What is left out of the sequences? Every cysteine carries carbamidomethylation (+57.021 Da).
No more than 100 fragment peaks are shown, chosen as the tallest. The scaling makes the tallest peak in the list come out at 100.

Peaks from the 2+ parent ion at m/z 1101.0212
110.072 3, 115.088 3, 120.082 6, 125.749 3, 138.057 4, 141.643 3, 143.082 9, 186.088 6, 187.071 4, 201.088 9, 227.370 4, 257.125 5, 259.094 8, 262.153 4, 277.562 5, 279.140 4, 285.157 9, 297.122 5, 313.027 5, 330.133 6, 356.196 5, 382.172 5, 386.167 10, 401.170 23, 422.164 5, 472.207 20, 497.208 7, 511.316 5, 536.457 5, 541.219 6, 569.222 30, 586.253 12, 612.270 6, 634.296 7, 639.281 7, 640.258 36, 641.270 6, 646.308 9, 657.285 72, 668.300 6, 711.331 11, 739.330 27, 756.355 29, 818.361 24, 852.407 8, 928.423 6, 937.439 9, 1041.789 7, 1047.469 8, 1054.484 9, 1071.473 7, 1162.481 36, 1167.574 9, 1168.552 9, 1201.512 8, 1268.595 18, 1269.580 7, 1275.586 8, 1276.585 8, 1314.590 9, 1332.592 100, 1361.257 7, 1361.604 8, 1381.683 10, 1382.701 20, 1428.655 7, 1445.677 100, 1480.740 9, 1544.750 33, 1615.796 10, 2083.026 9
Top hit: AAEEANAVLGLDTQGDHMVM[Oxidation]L (prob. 0.90) or AAEEANAVLGLDTQGDHM[Oxidation]VML (prob. 0.05)
The site of the modification is ambiguous.
PTMs: oxidation on M20 | Elemental formula: C91H149N25O34S2 | Bonds covered: 13 of 20 | Organism: Homo sapiens | Measured neutral mass: 2200.028 Da
Peaks accounted for, taking the likeliest candidate: 1445.677 is y13, 1332.592 is y12, 657.285 is b7, 1162.481 is y10, 640.258 is b7-NH3, 1544.750 is y14, 569.222 is b6-NH3, 756.355 is b8, 739.330 is b8-NH3, 818.361 is y7, 401.170 is b4, 472.207 is b5, 1268.595 is y12-CH4SO, 586.253 is b6, 1381.683 is y13-CH4SO, 1615.796 is y15, 386.167 is internal EANA, 1314.590 is y12-H2O, 646.308 is y5, 201.088 is internal AE, 143.082 is b2, 285.157 is internal NAV, 1276.585 is y11 iso1, 1275.586 is y11, 1047.469 is y9, 852.407 is b9-NH3, 259.094 is internal EE, 1428.655 is y13-NH3, 639.281 is b7-H2O, 928.423 is y8-H2O, 330.133 is internal AEE, 186.088 is internal AN, 356.196 is internal ANAV, 257.125 is internal ANA, 279.140 is y2, 115.088 is a2, 110.072 is imm(H)

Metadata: Taxon: Homo sapiens. Peptides were fragmented with HCD.